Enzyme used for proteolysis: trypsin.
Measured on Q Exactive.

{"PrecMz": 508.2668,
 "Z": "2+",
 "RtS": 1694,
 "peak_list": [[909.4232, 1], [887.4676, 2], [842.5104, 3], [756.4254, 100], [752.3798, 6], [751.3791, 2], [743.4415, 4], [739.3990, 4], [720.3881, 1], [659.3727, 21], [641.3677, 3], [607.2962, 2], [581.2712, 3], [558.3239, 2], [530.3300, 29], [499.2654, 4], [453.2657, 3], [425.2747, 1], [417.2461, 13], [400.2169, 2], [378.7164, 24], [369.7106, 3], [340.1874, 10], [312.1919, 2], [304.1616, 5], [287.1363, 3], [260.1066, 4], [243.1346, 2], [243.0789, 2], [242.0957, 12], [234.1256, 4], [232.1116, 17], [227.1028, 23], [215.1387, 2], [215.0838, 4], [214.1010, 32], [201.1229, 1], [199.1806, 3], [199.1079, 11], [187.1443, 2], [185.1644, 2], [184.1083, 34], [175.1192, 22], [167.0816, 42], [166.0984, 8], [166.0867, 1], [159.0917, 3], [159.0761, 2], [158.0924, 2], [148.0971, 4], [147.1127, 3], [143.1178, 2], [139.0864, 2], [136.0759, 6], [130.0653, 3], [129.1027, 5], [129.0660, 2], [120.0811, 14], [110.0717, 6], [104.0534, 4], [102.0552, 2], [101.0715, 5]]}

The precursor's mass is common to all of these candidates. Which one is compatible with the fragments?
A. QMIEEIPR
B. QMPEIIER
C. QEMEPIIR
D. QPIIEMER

B

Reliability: high
Matched peaks: 101.0715 a1, 102.0552 imm(E), 104.0534 imm(M), 158.0924 y1-NH3, 175.1192 y1, 199.1079 int PE-CO, 215.1387 int EI-CO, 227.1028 int PE, 232.1116 a2, 242.0957 b2-H2O, 243.0789 b2-NH3, 243.1346 int EI, 260.1066 b2, 287.1363 y2-NH3, 304.1616 y2, 340.1874 int PEI, 369.7106 y6-H2O²⁺, 378.7164 y6²⁺, 400.2169 y3-NH3, 417.2461 y3, 499.2654 precursor-H2O²⁺, 530.3300 y4, 581.2712 b5-H2O, 641.3677 y5-H2O, 659.3727 y5, 739.3990 y6-NH3, 756.4254 y6, 887.4676 y7